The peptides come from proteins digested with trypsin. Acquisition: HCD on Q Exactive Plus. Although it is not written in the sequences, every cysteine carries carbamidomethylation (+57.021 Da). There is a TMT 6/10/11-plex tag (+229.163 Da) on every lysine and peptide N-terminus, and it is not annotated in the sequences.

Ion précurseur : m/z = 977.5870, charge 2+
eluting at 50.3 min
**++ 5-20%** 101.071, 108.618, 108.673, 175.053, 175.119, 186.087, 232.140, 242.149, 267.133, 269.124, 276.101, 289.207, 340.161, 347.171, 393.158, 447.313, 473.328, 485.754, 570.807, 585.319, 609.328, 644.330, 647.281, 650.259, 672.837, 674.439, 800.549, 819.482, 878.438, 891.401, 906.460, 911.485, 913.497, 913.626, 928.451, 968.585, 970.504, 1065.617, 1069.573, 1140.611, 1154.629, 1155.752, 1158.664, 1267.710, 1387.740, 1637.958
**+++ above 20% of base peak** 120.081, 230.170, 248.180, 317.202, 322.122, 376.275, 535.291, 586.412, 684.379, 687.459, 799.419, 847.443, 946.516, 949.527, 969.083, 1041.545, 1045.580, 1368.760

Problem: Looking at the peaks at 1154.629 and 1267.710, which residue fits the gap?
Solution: Delta = 113.081; match: leucine or isoleucine (L/I) (residue mass 113.084).

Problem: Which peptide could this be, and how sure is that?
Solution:
* SPGNVDEIILTPIK	99%

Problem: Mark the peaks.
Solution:
230.170  cleaved tag
269.124  int. PGN
289.207  a1
317.202  b1
376.275  y1
585.319  b4
586.412  y3
684.379  b5
687.459  y4
799.419  b6
800.549  y5
819.482  y13++
913.626  y6
928.451  b7
968.585  prec-H2O++
969.083  prec-NH3++
1041.545  b8
1154.629  b9
1155.752  y8
1267.710  b10
1368.760  b11
1637.958  y13

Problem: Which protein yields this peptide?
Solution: ABC transporter substrate-binding protein (DQK91_19555, A0A6P1ZEQ2), residues 215 to 228.

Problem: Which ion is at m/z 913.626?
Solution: m/z 913.626 is due to y6, that is, the last 6 residues (ILTPIK), charge 1+.